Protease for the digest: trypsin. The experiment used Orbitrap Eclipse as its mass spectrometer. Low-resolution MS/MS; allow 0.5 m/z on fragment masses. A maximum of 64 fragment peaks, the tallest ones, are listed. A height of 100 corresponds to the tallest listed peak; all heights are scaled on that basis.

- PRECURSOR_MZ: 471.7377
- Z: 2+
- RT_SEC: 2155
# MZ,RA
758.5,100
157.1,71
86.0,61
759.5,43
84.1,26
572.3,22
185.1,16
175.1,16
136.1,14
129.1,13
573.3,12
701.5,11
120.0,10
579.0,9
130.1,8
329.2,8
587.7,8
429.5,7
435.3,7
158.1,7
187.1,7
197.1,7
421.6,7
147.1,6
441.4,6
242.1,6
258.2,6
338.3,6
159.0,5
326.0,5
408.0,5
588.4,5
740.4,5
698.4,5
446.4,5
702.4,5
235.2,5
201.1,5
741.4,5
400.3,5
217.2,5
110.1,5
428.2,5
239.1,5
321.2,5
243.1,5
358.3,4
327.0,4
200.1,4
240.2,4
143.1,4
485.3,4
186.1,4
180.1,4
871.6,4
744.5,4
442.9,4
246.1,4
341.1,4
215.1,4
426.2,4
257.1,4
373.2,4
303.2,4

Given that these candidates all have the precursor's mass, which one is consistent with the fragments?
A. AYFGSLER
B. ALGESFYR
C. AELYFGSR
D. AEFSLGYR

Candidate B, ALGESFYR. Number of matched b and y ions: 3 for A, 9 for B, 3 for C and 5 for D.

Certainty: very strong, 99%
Interpreted peaks:
86.0 imm(L/I)
120.0 imm(F)
136.1 imm(Y)
157.1 a2
175.1 y1
185.1 b2
242.1 b3
321.2 y2-NH3
338.3 y2
485.3 y3
572.3 y4
701.5 y5
702.4 y5 13C
758.5 y6
759.5 y6 13C
871.6 y7